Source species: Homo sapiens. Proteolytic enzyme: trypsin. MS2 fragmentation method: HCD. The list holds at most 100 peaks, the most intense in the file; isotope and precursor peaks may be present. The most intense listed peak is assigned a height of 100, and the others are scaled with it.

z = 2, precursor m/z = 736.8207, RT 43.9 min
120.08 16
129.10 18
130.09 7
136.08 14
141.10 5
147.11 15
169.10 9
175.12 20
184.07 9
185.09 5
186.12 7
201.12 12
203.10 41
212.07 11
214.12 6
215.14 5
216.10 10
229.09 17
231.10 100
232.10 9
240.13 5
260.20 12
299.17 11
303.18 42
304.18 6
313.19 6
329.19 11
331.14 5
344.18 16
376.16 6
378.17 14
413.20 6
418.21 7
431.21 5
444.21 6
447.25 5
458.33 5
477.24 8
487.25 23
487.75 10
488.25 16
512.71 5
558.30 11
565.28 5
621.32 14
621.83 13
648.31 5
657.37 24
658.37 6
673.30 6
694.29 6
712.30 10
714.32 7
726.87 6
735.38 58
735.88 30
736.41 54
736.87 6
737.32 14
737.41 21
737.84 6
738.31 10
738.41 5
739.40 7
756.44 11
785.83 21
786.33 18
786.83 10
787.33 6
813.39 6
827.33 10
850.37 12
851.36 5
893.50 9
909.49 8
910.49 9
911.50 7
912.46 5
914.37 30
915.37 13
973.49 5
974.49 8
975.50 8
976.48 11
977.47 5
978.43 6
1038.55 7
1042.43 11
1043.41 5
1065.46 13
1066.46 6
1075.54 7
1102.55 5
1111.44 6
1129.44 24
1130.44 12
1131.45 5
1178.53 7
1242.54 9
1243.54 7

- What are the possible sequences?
  1. TELSQSDM[+15.9949]FDQR (very high)

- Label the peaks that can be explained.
  120.08 imm. F | 175.12 y1 | 203.10 a2 | 231.10 b2 | 232.10 b2 isotope | 303.18 y2 | 304.18 y2 isotope | 344.18 b3 | 413.20 b4-H2O | 418.21 y3 | 431.21 b4 | 512.71 y8-H2O++ | 565.28 y4 | 648.31 y5-CH4SO | 694.29 y5-H2O | 712.30 y5 | 827.33 y6 | 850.37 y7-CH4SO | 851.36 y7-CH4SO isotope | 914.37 y7 | 915.37 y7 isotope | 978.43 y8-CH4SO | 1042.43 y8 | 1065.46 y9-CH4SO | 1066.46 y9-CH4SO isotope | 1111.44 y9-H2O | 1129.44 y9 | 1130.44 y9 isotope | 1131.45 y9 2nd isotope | 1242.54 y10 | 1243.54 y10 isotope

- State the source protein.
  Eukaryotic peptide chain release factor subunit 1 (ETF1, P62495), residues 234 to 245.